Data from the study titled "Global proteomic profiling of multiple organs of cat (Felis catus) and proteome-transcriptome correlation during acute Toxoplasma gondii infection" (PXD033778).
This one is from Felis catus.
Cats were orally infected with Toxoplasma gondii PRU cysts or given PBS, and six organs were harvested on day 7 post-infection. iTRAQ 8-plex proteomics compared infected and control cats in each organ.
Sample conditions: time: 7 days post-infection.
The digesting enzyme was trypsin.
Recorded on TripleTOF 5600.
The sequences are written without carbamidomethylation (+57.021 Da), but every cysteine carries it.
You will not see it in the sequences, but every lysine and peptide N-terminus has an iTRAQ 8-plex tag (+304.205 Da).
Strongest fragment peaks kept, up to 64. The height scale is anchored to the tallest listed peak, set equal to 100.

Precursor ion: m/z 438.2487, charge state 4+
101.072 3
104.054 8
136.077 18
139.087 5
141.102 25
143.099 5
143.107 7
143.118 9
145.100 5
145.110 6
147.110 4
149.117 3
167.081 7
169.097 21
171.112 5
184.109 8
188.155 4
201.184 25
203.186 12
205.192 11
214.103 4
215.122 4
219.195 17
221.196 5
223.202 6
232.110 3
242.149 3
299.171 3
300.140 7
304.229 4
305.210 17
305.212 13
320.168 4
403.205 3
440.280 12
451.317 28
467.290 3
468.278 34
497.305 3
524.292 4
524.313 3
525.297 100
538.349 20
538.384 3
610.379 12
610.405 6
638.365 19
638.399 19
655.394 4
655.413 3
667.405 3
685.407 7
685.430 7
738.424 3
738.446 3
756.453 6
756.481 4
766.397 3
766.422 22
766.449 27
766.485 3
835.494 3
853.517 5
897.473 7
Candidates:
1. YGIQMPAFSK, firm
Formula: C67[13C]14H128N18[15N]2O20S
Monoisotopic mass: 1748.9745 Da
Backbone bonds with an ion: 8 of 9
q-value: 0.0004
Protein's organism: Felis catus
Fragment ions:
Q immonium 101.072
M immonium 104.054
Y immonium 136.077
internal PA-CO 141.102
internal GI-CO 143.118
internal PA 169.097
internal GI 171.112
internal IQ 242.149
internal GIQ 299.171
internal MPA 300.140
tag ion 305.212
a1 440.280
y1 451.317
b1 468.278
a2 497.305
b2 525.297
y2 538.349
a3 610.379
y3-H2O 667.405
y3 685.430
y4-H2O 738.446
y4 756.453
b4 766.449
y5-H2O 835.494
y5 853.517
b5 897.473